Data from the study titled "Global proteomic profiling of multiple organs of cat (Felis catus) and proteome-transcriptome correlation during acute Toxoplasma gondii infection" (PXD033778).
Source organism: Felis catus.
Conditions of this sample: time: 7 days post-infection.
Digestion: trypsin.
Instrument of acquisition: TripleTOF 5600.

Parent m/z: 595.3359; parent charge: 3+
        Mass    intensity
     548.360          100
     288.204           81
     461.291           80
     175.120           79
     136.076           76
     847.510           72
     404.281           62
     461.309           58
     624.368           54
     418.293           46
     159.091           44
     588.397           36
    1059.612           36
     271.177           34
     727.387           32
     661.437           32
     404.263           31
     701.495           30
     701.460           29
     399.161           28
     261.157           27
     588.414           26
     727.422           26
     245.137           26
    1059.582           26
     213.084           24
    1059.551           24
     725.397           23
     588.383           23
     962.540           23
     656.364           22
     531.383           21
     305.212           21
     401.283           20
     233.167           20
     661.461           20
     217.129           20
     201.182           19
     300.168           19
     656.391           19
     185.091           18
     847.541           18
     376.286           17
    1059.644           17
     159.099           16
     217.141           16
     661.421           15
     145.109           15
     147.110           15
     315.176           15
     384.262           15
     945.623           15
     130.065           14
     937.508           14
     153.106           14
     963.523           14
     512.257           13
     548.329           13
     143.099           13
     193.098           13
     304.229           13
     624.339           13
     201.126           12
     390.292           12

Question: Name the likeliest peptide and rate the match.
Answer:
* [iTRAQ8plex]-VGYTPDWIFLLR (prob. 0.99)

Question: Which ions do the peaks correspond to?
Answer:
175.120  y1
288.204  y2
401.283  y3
548.360  y4
661.437  y5
847.510  y6
962.540  y7
1059.612  y8
404.281  b1
461.309  b2
624.368  b3
937.508  b6
271.177  y2-NH3
384.262  y3-NH3
376.286  a1
136.076  Y immonium
159.091  W immonium
305.212  intact tag

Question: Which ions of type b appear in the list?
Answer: b1, b2, b3 and b6.

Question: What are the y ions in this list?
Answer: y1, y2, y3, y4, y5, y6, y7 and y8.